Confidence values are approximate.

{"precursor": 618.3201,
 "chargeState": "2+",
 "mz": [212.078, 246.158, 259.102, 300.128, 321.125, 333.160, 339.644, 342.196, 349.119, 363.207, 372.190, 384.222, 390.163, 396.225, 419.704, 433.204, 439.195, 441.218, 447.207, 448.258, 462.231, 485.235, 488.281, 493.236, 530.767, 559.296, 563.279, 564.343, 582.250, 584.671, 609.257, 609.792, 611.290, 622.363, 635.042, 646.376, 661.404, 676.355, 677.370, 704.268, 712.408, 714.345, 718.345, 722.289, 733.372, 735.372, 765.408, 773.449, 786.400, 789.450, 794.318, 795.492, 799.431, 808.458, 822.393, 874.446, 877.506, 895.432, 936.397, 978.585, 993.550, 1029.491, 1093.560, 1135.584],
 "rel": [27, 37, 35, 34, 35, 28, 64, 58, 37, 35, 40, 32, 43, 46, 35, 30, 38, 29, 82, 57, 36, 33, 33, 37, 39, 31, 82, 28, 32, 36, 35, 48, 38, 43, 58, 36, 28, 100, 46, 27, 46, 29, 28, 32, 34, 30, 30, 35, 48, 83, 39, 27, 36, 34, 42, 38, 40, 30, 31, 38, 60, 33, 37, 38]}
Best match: NQGFILDGFPK - 99%
Modifications: none
Calculated monoisotopic mass: 1234.6346 Da
Intensity explained: 19%
Bonds covered: 6 of 10
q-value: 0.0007
Protein's organism: Mus musculus
Observed mass: 1234.626 Da
Fragment matches:
676.36,y6
789.45,y7
447.21,b4
563.28,y5
993.55,y9
448.26,y4
300.13,b3

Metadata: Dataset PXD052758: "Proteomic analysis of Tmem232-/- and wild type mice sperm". This sample is of Mus musculus origin. Experimental condition: material: sperm from caudal epididymis; time: 8 weeks old; multiplexed genotypes: Tmem232 knockout and wild type. The proteins were cleaved with trypsin. The instrument used was timsTOF Pro. Note that fragments of known charge are reported as if singly charged.